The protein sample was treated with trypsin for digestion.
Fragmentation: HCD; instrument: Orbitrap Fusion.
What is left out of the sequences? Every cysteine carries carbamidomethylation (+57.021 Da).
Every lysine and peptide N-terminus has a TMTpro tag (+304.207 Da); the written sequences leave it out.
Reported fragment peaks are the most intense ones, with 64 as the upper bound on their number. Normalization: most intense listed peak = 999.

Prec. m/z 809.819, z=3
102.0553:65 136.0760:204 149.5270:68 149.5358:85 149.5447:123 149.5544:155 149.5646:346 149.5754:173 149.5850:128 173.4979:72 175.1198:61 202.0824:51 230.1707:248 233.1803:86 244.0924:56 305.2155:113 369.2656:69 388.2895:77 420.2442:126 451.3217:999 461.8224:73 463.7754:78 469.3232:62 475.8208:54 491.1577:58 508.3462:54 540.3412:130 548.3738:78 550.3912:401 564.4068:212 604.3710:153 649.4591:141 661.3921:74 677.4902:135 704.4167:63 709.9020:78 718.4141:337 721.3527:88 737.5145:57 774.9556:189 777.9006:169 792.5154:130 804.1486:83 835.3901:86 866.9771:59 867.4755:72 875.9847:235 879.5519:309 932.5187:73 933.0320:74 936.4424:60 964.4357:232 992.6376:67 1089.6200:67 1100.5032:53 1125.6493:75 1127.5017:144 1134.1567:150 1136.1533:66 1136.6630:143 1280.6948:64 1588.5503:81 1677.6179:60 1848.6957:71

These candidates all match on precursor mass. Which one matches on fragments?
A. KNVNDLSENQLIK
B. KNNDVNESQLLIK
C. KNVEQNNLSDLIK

Option C.

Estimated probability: 99%
Marked peaks: 451.3217 -> y1+ | 564.4068 -> y2+ | 677.4902 -> y3+ | 792.5154 -> y4+ | 879.5519 -> y5+ | 992.6376 -> y6+ | 737.5145 -> b1+ | 369.2656 -> b1++ | 475.8208 -> b3++ | 540.3412 -> b4++ | 604.3710 -> b5++ | 661.3921 -> b6++ | 718.4141 -> b7++ | 774.9556 -> b8++ | 875.9847 -> b10++ | 709.9020 -> b7-NH3++ | 866.9771 -> b10-H2O++ | 867.4755 -> b10-NH3++ | 804.1486 -> parent-NH3+++ | 102.0553 -> immonium E | 305.2155 -> intact tag
Probably mixed in: DWDNEYCSNECVVK, 3+, precursor 809.38. Ions: 550.3912 -> y2+ | 649.4591 -> y3+ | 721.3527 -> b3+ | 835.3901 -> b4+ | 964.4357 -> b5+ | 1127.5017 -> b6+